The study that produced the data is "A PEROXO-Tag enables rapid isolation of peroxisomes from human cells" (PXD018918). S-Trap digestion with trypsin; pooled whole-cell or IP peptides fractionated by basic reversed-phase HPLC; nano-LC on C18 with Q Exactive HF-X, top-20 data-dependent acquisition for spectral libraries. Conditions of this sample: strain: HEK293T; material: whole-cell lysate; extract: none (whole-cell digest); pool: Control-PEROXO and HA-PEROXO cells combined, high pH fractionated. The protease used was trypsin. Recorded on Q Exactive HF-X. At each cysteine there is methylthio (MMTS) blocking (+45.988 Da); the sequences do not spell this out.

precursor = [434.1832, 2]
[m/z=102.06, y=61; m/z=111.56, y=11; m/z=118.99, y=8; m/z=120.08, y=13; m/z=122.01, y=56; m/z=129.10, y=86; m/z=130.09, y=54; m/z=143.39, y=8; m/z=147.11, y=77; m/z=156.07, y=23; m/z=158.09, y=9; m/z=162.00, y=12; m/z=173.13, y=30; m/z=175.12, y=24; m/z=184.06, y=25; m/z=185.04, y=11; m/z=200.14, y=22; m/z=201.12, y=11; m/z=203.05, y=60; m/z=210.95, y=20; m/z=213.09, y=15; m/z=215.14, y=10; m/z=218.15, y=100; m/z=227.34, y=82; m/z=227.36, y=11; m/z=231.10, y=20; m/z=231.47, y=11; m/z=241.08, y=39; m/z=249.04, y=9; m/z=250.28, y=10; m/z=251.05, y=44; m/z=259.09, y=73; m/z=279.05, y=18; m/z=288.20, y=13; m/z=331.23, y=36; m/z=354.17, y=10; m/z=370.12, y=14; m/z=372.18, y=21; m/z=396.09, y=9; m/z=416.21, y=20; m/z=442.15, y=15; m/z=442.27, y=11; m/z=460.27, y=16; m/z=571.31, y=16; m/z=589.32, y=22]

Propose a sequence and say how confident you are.
CEEEIAK - 99%

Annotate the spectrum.
102.06,immonium E
122.01,a1
129.10,y1-H2O
130.09,y1-NH3
147.11,y1
200.14,y2-H2O
201.12,y2-NH3
218.15,y2
251.05,a2
279.05,b2
331.23,y3
354.17,EEI-H2O internal
372.18,EEI internal
442.27,y4-H2O
460.27,y4
571.31,y5-H2O
589.32,y5

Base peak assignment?
At m/z 218.15: y2, corresponding to the last 2 residues (AK), charge 1+.